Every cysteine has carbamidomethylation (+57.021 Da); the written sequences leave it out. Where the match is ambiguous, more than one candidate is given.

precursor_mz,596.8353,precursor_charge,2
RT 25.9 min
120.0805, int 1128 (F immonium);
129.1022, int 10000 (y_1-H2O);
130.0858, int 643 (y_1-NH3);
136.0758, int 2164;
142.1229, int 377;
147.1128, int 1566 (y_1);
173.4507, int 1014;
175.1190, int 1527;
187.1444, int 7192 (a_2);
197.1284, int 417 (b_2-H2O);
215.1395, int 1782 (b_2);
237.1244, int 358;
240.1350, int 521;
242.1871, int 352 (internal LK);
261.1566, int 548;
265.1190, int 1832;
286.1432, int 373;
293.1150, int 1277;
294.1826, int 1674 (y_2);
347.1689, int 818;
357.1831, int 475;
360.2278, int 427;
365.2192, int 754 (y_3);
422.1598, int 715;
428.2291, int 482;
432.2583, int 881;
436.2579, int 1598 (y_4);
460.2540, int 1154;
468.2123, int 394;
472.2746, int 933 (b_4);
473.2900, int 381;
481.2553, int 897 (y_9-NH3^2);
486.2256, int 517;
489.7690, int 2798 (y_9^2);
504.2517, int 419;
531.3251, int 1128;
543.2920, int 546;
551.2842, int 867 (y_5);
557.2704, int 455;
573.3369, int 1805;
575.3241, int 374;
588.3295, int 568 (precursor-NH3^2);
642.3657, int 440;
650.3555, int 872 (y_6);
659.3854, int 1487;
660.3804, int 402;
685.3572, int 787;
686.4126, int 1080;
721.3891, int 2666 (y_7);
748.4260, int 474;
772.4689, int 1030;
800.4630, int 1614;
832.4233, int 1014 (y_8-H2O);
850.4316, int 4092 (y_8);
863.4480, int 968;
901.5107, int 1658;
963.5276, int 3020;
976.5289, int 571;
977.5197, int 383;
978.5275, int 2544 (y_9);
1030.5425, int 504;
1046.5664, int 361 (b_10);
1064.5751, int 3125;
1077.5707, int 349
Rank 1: TLKEAVDAAFK (0.99)
Mods: none; Elemental formula: C54H89N13O17; Mass error: +5.1 ppm; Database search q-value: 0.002; Order not shown by the fragments: T1-L2
Further peaks fit a co-eluting peptide: ITIDSSTLVNK, charge 2, m/z 595.84; its peaks: 261.1566 -> y_2, 360.2278 -> y_3, 748.4260 -> y_7, 863.4480 -> y_8, 976.5289 -> y_9

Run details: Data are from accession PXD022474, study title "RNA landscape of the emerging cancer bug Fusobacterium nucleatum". The sample originates from Fusobacterium nucleatum subsp. nucleatum ATCC 23726. Conditions of this sample: strain: ATCC 23726. Peptides were produced with trypsin as the protease. Note that the data were acquired on Orbitrap Fusion with HCD fragmentation.